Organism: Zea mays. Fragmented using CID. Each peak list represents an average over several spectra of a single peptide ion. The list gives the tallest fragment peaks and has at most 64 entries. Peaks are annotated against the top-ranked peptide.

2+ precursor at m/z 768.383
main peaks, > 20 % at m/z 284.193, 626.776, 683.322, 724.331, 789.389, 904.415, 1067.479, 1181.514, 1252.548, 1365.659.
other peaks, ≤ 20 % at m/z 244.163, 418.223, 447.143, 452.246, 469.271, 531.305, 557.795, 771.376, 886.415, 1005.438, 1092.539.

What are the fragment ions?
{"244.163": "y2 +PK", "418.223": "y4 +SS", "531.305": "y5 +L", "789.389": "y7 +EE", "904.415": "y8 +D", "1067.479": "y9 +Y", "1181.514": "y10 +N", "1252.548": "y11 +A", "626.776": "y11++", "683.322": "y12++ +L", "284.193": "b3 +AVL", "469.271": "b5 +AN", "1005.438": "b9", "771.376": "y7-H2O", "452.246": "b5-NH3"}

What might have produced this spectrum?
AVLANYDEELSSPK
Posterior probability: 0.99
Alternative assignments: none

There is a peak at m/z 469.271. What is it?
The ion b5 accounts for m/z 469.271: the first 5 residues (AVLAN), charge 1+.

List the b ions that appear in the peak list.
b3, b5 and b9.